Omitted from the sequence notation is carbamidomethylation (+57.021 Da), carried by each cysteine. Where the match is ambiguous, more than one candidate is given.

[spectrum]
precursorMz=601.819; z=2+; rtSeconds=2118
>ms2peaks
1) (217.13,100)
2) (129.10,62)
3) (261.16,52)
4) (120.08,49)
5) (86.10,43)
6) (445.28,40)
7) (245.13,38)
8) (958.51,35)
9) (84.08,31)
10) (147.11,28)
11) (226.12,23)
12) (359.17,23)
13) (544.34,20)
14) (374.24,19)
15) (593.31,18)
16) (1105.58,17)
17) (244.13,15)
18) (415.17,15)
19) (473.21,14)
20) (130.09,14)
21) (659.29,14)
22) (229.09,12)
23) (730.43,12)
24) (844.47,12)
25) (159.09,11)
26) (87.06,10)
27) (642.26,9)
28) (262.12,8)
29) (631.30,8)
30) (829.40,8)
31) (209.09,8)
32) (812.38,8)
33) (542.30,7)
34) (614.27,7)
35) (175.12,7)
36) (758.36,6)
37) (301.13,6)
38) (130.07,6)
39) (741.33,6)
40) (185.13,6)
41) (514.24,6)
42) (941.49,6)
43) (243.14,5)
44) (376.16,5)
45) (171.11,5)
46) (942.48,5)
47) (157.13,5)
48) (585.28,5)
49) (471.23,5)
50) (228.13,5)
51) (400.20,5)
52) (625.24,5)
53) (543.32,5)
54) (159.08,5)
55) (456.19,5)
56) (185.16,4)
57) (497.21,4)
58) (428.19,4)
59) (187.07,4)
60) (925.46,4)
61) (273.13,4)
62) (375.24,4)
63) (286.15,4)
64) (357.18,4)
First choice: PFNNWVALNK - 0.99
Chemical formula: C57H83N15O14; Calculated monoisotopic mass: 1201.6244 Da; Matched intensity: 89%; Cleavages seen: 9 of 9; Observed mass: 1201.623 Da; Cleavage: one end was not made by the enzyme; Order not shown by the fragments: none
Ions assigned:
217.13 → a2
129.10 → y1-H2O
261.16 → y2
120.08 → immonium F
86.10 → immonium L/I
445.28 → y4
245.13 → b2
958.51 → y8
84.08 → immonium K-NH3
147.11 → y1
359.17 → b3
544.34 → y5
374.24 → y3
593.31 → parent-NH3 2+
1105.58 → y9
244.13 → y2-NH3
415.17 → NNW internal
473.21 → b4
130.09 → y1-NH3
659.29 → b5
229.09 → NN internal
730.43 → y6
844.47 → y7
159.09 → immonium W
87.06 → immonium N
642.26 → b5-NH3
262.12 → FN internal
631.30 → a5
829.40 → b7
812.38 → b7-NH3
758.36 → b6
301.13 → NW internal
741.33 → b6-NH3
185.13 → AL internal
514.24 → NNWV internal
941.49 → y8-NH3
243.14 → y2-H2O
376.16 → FNN internal
171.11 → VA internal
942.48 → b8
157.13 → AL-CO internal
471.23 → NWVA internal
228.13 → LN internal
400.20 → NWV internal
456.19 → b4-NH3
925.46 → b8-NH3
273.13 → NW-CO internal
286.15 → WV internal

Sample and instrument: Conditions of this sample: method: data-dependent acquisition. Digestion protease: trypsin. Which fragmentation method? HCD.